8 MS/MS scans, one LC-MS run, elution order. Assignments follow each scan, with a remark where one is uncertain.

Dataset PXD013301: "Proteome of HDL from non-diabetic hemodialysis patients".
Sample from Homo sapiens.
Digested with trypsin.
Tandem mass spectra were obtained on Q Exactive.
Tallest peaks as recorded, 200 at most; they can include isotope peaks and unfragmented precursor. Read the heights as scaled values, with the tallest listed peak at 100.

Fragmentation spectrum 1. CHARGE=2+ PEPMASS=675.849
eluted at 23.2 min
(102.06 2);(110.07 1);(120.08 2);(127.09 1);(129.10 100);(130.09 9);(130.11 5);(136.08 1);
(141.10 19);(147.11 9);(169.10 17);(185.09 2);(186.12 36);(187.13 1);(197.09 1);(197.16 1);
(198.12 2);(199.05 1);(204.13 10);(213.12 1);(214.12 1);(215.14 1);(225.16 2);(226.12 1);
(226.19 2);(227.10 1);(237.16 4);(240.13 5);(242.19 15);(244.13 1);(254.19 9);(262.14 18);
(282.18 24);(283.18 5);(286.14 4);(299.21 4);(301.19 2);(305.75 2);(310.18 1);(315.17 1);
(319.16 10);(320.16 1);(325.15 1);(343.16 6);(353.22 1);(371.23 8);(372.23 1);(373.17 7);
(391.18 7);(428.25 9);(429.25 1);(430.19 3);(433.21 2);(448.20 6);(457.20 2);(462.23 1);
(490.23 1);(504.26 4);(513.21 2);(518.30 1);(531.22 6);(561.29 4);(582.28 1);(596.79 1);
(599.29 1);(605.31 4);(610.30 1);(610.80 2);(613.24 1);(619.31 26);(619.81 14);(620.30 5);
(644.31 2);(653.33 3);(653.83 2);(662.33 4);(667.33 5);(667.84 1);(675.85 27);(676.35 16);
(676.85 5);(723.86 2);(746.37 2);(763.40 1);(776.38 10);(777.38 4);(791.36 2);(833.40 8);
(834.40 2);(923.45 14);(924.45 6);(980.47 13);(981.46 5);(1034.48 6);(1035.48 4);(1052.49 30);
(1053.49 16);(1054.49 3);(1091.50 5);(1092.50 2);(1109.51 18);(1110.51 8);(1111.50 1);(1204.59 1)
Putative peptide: LKEFGNTLE(+57.02)DK
Certainty: medium
Assigned peaks: 129.10: y1-H2O | 675.85: precursor++ | 619.31: y10++ | 262.14: y2 | 1109.51: y9 | 676.35: precursor++ isotope | 242.19: b2 | 619.81: y10++ isotope | 980.47: y8 | 776.38: y6 | 147.11: y1 | 130.09: y1-NH3 | 371.23: b3 | 1110.51: y9 isotope | 833.40: y7 | 448.20: y3 | 1091.50: y9-H2O | 130.11: y1-H2O isotope | 676.85: precursor++ 2nd isotope | 667.33: precursor-NH3++ | 620.30: y10++ 2nd isotope | 561.29: y4 | 777.38: y6 isotope | 662.33: y5 | 430.19: y3-H2O | 834.40: y7 isotope | 610.80: y10-NH3++ | 102.06: immonium E | 225.16: b2-NH3 | 120.08: immonium F | 1092.50: y9-H2O isotope | 610.30: y10-H2O++ | 667.84: precursor-NH3++ isotope | 1204.59: b10 | 372.23: b3 isotope | 244.13: y2-H2O | 353.22: b3-H2O | 518.30: b4

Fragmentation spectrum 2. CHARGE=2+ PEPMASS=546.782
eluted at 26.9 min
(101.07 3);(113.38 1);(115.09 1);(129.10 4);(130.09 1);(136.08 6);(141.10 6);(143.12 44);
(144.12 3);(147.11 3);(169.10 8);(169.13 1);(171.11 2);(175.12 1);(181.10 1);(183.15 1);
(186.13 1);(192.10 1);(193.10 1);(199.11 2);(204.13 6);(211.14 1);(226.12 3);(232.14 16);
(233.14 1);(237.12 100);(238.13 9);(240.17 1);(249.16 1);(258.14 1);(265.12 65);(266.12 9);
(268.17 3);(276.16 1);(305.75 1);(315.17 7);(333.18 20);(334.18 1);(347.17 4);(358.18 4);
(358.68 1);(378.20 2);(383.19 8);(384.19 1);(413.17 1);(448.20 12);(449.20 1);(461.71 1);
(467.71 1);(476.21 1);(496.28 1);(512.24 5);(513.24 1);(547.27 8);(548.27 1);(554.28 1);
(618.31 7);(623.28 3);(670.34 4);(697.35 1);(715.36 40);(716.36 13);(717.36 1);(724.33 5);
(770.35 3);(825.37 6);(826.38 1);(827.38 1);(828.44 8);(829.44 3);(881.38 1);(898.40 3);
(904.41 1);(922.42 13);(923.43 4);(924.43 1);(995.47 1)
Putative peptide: TYLPAVDE(+57.02)K
Certainty: medium
Assigned peaks: 237.12: a2 | 265.12: b2 | 143.12: internal-AV-CO | 715.36: y6 | 333.18: y2 | 716.36: y6 isotope | 448.20: y3 | 238.13: a2 isotope | 266.12: b2 isotope | 828.44: y7 | 169.10: internal-PA | 383.19: internal-PAVD | 315.17: y2-H2O | 618.31: y5 | 136.08: immonium Y | 141.10: internal-PA-CO | 358.18: y6++ | 129.10: y1-H2O | 268.17: internal-PAV | 829.44: y7 isotope | 144.12: internal-AV-CO isotope | 147.11: y1 | 171.11: internal-AV | 378.20: b3 | 334.18: y2 isotope | 384.19: internal-PAVD isotope | 697.35: y6-H2O | 211.14: internal-LP | 183.15: internal-LP-CO | 717.36: y6 2nd isotope | 358.68: y6++ isotope | 130.09: y1-NH3

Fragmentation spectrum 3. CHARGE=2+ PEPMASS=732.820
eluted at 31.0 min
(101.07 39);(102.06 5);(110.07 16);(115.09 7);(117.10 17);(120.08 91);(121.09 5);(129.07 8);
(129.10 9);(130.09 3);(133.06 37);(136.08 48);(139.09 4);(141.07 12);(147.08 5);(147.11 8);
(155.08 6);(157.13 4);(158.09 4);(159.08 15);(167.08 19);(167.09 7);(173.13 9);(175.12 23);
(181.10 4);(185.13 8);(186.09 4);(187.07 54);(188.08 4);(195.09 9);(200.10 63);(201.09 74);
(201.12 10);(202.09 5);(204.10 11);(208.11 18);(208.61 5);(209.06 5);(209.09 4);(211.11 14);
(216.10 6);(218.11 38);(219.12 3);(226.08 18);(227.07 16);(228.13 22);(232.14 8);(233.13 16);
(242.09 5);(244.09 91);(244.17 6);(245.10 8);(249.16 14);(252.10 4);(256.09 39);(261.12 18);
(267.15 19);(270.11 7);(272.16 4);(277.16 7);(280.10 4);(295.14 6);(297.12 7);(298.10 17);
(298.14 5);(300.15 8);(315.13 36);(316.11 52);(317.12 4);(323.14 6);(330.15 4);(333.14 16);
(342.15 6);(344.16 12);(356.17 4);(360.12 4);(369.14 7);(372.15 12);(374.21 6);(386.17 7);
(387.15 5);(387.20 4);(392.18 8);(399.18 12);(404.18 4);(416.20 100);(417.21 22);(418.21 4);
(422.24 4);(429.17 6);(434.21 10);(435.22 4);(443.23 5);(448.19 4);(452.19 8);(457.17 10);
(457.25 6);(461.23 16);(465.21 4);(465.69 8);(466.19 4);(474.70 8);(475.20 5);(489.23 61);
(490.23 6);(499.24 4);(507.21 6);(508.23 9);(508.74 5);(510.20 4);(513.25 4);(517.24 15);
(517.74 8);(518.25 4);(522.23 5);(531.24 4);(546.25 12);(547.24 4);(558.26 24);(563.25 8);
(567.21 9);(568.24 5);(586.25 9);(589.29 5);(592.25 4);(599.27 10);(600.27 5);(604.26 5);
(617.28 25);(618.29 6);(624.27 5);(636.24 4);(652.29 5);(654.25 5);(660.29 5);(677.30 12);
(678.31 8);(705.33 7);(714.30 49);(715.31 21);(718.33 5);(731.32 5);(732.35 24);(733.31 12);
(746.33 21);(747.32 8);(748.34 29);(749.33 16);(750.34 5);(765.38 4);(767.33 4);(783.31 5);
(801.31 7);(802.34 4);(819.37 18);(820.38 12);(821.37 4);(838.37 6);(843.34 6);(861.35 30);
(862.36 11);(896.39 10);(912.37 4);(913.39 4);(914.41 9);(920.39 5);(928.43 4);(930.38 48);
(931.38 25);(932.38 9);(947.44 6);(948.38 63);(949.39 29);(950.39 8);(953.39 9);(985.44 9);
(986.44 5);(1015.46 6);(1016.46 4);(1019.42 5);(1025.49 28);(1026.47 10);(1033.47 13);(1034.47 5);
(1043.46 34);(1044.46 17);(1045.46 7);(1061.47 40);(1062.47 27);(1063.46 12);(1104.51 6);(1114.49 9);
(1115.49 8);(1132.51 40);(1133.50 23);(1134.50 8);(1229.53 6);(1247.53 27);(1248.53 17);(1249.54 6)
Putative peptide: FFGHGAEDSLADQA
Certainty: high
Modifications: none; Elemental formula: C64H89N17O23; Explained intensity: 43%; Taxon: Homo sapiens; Termini: one end was not made by the enzyme
Assigned peaks: 120.08: immonium F | 201.09: y2-NH3 | 200.10: y2-H2O | 948.38: b9 | 316.11: y3-NH3 | 930.38: b9-H2O | 1061.47: b10 | 1132.51: b11 | 101.07: immonium Q | 218.11: y2 | 315.13: y3-H2O | 1043.46: b10-H2O | 861.35: b8 | 949.39: b9 isotope | 1062.47: b10 isotope | 1247.53: b12 | 617.28: b6 | 931.38: b9-H2O isotope | 1133.50: b11 isotope | 746.33: b7 | 267.15: a2 | 1044.46: b10-H2O isotope | 1248.53: b12 isotope | 333.14: y3 | 110.07: immonium H | 1033.47: a10 | 546.25: b5 | 399.18: internal-FGHG | 1063.46: b10 2nd isotope | 862.36: b8 isotope | 599.27: b6-H2O | 1114.49: b11-H2O | 932.38: b9-H2O 2nd isotope | 950.39: b9 2nd isotope | 300.15: internal-LAD | 1134.50: b11 2nd isotope | 474.70: b9++ | 1115.49: b11-H2O isotope | 465.69: b9-H2O++ | 747.32: b7 isotope | 386.17: y4-H2O | 1045.46: b10-H2O 2nd isotope | 618.29: b6 isotope | 295.14: b2 | 1229.53: b12-H2O | 1249.54: b12 2nd isotope | 1104.51: a11 | 843.34: b8-H2O | 589.29: a6 | 121.09: immonium F isotope | 600.27: b6-H2O isotope | 475.20: b9++ isotope | 624.27: b12++ | 387.15: y4-NH3 | 522.23: b10-H2O++ | 718.33: a7 | 202.09: y2-NH3 isotope | 102.06: immonium E | 1034.47: a10 isotope | 920.39: a9 | 317.12: y3-NH3 isotope | 404.18: y4 | 518.25: a5 | 466.19: b9-H2O++ isotope | 531.24: b10++ | 219.12: y2 isotope

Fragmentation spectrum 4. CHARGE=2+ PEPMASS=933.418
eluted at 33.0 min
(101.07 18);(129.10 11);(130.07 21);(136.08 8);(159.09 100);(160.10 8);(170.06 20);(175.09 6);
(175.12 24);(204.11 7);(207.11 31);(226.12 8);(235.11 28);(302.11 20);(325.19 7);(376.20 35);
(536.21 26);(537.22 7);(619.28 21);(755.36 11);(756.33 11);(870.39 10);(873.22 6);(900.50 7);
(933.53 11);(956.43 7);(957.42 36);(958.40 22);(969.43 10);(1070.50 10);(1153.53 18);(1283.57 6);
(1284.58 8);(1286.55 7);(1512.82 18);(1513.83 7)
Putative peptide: AYWDIM(+15.99)ISNHQN(+0.98)SNR
Certainty: medium
Lower-ranked matches: AYWDIM(+15.99)ISNHQNSN(+0.98)R, very low; AYWDIM(+15.99)ISN(+0.98)HQNSNR, very low; AYWDIM(+15.99)ISNHQ(+0.98)NSNR, very low
The fragments leave the site open.
Taxon: Homo sapiens
Assigned peaks for the first candidate: 159.09: immonium W | 957.42: y8 | 376.20: y3 | 207.11: a2 | 235.11: b2 | 536.21: b4 | 175.12: y1 | 619.28: y5 | 302.11: internal-WD | 101.07: immonium Q | 1153.53: y10-CH4SO | 756.33: y6 | 1070.50: y9 | 870.39: y7 | 160.10: immonium W isotope | 136.08: immonium Y | 537.22: b4 isotope

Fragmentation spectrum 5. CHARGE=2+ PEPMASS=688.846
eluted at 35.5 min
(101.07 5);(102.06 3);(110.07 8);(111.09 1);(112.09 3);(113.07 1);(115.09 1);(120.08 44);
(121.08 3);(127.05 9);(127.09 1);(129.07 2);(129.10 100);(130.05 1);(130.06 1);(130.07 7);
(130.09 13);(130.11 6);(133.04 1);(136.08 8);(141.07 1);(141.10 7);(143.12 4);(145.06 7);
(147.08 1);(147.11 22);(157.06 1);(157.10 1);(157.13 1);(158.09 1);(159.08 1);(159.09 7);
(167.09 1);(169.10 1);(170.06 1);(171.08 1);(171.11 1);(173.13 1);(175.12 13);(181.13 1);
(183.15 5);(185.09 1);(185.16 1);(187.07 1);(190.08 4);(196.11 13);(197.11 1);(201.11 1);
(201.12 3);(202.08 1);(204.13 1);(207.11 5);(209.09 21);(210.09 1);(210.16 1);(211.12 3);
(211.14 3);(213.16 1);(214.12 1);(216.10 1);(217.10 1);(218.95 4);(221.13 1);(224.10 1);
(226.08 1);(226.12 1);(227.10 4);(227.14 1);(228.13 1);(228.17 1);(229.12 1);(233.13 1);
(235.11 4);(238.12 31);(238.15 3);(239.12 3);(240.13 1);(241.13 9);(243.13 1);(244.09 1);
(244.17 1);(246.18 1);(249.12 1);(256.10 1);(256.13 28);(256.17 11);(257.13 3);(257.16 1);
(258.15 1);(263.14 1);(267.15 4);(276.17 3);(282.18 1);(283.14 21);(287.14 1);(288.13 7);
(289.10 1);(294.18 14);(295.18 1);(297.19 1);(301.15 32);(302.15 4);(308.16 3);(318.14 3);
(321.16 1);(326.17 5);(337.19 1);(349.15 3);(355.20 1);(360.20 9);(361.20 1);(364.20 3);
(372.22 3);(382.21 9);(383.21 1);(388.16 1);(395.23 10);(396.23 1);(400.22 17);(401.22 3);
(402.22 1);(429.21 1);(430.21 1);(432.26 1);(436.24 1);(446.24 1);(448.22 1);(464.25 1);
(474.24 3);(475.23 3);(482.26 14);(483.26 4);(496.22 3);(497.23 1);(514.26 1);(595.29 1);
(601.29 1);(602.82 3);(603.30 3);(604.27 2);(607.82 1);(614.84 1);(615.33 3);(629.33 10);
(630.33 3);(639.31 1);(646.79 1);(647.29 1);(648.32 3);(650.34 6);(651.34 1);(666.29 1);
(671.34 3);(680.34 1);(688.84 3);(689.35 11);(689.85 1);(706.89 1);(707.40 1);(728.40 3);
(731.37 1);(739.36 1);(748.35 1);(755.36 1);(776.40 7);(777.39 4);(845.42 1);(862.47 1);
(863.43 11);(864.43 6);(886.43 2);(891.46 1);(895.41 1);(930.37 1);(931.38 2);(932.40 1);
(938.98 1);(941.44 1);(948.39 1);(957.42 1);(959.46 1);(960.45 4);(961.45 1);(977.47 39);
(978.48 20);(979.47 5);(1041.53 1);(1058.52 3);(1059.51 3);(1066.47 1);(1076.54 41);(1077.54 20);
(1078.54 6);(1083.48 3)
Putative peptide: (+57.02)-DKVNSFFSTFK
Certainty: medium
Lower-ranked matches: D(+57.02)KVNSFFSTFK, very low
The fragments leave the site open.
Taxon: Homo sapiens
Assigned peaks for the first candidate: 129.10: y1-H2O | 120.08: immonium F | 1076.54: y9 | 977.47: y8 | 301.15: b2 | 147.11: y1 | 283.14: b2-H2O | 978.48: y8 isotope | 1077.54: y9 isotope | 400.22: b3 | 294.18: y2 | 482.26: y4 | 130.09: y1-NH3 | 863.43: y7 | 395.23: y3 | 629.33: y5 | 382.21: b3-H2O | 776.40: y6 | 145.06: a1 | 1078.54: y9 2nd isotope | 864.43: y7 isotope | 207.11: internal-SF-CO | 979.47: y8 2nd isotope | 302.15: b2 isotope | 960.45: y8-NH3 | 235.11: internal-SF | 483.26: y4 isotope | 777.39: y6 isotope | 602.82: y10++ | 1059.51: y9-NH3 | 349.15: internal-NSF | 276.17: y2-H2O | 401.22: b3 isotope | 372.22: a3 | 121.08: immonium F isotope | 1058.52: y9-H2O | 496.22: internal-NSFF | 514.26: b4 | 295.18: y2 isotope | 228.17: internal-KV | 959.46: y8-H2O | 383.21: b3-H2O isotope | 961.45: y8-NH3 isotope | 845.42: y7-H2O | 202.08: internal-NS | 464.25: y4-H2O | 214.12: internal-VN | 497.23: internal-NSFF isotope | 221.13: internal-TF-CO | 396.23: y3 isotope | 448.22: b7++ | 249.12: internal-TF

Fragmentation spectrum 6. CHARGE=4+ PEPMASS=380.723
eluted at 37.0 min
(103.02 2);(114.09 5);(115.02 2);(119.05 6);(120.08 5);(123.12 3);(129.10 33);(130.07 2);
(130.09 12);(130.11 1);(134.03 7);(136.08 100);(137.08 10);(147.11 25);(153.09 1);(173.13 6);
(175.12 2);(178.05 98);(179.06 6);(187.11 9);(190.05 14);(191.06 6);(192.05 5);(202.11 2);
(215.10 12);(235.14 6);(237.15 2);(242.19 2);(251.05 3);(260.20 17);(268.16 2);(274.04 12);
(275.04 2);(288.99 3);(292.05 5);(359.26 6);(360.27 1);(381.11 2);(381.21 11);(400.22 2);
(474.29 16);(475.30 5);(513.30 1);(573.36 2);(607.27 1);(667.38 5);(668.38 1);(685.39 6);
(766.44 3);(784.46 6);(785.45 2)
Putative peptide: (+57.02)-VKDLATVYVDVLK
Certainty: low
Lower-ranked matches: VK(+57.02)DLATVYVDVLK, very low
The fragments leave the site open.
Assigned peaks for the first candidate: 136.08: immonium Y | 129.10: a1 | 147.11: y1 | 260.20: y2 | 474.29: y4 | 215.10: internal-VD | 130.09: y1-NH3 | 137.08: immonium Y isotope | 187.11: internal-VD-CO | 359.26: y3 | 784.46: b7 | 685.39: b6 | 667.38: b6-H2O | 475.30: y4 isotope | 766.44: b7-H2O | 573.36: y5 | 242.19: y2-H2O | 400.22: b3 | 268.16: b2-NH3 | 360.27: y3 isotope | 668.38: b6-H2O isotope | 513.30: b4 | 130.11: a1 isotope

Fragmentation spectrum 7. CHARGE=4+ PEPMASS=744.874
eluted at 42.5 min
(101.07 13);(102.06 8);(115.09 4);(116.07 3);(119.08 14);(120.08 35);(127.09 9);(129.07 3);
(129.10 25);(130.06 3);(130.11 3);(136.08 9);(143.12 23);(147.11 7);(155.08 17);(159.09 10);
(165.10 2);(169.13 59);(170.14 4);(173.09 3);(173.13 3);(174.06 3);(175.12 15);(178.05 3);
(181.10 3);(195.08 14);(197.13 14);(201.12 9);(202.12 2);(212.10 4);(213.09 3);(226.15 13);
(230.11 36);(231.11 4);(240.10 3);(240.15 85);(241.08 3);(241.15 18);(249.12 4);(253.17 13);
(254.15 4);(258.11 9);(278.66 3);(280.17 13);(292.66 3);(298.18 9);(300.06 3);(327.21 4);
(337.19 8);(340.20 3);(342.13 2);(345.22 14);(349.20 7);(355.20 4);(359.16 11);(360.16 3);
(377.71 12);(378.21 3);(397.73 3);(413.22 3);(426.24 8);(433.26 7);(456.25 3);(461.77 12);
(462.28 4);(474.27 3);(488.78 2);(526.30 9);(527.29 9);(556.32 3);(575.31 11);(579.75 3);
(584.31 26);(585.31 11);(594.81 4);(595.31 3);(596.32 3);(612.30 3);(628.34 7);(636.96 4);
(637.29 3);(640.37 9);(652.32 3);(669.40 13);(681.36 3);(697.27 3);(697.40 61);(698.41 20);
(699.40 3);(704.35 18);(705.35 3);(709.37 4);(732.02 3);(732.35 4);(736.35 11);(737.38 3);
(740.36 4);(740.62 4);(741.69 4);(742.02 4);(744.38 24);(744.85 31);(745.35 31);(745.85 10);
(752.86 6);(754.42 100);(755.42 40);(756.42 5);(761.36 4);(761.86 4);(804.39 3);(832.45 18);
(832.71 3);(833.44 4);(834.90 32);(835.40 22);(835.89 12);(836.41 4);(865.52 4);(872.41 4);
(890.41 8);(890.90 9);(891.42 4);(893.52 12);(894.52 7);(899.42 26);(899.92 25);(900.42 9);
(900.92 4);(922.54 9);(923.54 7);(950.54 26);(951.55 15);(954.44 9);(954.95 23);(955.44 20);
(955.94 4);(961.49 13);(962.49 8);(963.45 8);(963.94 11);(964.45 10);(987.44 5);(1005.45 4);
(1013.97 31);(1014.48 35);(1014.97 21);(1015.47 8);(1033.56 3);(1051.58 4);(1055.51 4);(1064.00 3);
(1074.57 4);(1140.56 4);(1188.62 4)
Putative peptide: no peptide assigned

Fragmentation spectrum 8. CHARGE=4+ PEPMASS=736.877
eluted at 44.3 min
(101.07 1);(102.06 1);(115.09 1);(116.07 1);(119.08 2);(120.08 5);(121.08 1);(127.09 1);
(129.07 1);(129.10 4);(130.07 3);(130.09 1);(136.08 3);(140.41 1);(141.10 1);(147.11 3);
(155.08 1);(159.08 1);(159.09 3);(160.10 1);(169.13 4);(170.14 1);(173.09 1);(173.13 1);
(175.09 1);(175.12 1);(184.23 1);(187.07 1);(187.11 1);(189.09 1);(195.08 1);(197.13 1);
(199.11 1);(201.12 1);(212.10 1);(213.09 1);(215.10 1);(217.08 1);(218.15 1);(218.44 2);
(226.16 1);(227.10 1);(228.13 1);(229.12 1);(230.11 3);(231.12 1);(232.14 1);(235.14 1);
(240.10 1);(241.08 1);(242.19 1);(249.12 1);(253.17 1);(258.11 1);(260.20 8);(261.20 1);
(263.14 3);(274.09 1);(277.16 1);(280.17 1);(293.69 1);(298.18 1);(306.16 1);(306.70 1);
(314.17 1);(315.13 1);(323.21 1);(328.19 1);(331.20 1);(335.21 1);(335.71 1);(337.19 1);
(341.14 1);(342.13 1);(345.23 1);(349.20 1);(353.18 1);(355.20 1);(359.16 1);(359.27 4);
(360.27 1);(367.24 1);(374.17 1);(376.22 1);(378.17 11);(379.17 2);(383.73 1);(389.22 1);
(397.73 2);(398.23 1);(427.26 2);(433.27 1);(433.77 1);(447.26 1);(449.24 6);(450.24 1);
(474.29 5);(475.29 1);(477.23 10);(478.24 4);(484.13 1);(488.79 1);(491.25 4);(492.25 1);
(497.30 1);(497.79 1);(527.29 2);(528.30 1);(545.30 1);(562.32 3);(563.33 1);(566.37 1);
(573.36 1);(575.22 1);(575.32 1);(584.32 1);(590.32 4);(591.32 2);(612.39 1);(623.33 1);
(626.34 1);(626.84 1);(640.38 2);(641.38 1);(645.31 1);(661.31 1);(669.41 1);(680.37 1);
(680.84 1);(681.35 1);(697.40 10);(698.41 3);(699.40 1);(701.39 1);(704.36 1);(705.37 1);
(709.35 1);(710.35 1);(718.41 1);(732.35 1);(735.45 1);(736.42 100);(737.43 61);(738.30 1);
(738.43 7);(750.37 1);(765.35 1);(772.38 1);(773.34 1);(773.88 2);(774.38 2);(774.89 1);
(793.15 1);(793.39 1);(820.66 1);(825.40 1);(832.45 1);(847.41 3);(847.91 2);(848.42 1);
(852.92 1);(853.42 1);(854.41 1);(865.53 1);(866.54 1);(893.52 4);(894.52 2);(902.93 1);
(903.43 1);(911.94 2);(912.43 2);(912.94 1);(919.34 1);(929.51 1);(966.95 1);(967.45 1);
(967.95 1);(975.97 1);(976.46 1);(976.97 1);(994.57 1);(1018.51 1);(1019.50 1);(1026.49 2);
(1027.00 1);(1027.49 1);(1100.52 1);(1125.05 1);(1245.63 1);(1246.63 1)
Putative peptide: LREQLGPVTQEFWDNLE(+57.02)KETEGLR
Certainty: fairly high
Modifications: carbamidomethylation on E17; Elemental formula: C129H202N36O43; Explained intensity: 20%; Taxon: Homo sapiens
Assigned peaks: 697.40: b6 | 120.08: immonium F | 893.52: b8 | 698.41: b6 isotope | 847.41: y13++ | 159.09: immonium W | 911.94: y14++ | 773.88: y12++ | 640.38: b5 | 847.91: y13++ isotope | 774.38: y12++ isotope | 527.29: b4 | 397.73: b7++ | 894.52: b8 isotope | 1026.49: y16++ | 865.53: a8 | 848.42: y13++ 2nd isotope | 1027.00: y16++ isotope | 359.16: internal-TQE | 967.95: y15-NH3++ isotope | 704.36: y6 | 967.45: y15-NH3++ | 832.45: y7 | 175.12: y1 | 1027.49: y16++ 2nd isotope | 345.23: y3 | 101.07: immonium Q | 680.84: y11++ | 497.79: b9++ | 623.33: y10++ | 102.06: immonium E | 966.95: y15-H2O++ | 1018.51: y8 | 641.38: b5 isotope | 612.39: a5 | 280.17: internal-PVT-H2O | 975.97: y15++ | 774.89: y12++ 2nd isotope | 575.32: y5 | 298.18: internal-PVT | 994.57: b9 | 976.97: y15++ 2nd isotope | 902.93: y14-H2O++ | 1019.50: y8 isotope | 349.20: b6++ | 1245.63: y10 | 903.43: y14-H2O++ isotope | 528.30: b4 isotope | 976.46: y15++ isotope | 389.22: b7-NH3++ | 253.17: b2-NH3 | 127.09: b2-NH3++ | 488.79: b9-H2O++ | 680.37: b6-NH3 | 1246.63: y10 isotope | 398.23: b7++ isotope | 626.84: b11++ isotope | 626.34: b11++ | 447.26: b8++ | 121.08: immonium F isotope | 160.10: immonium W isotope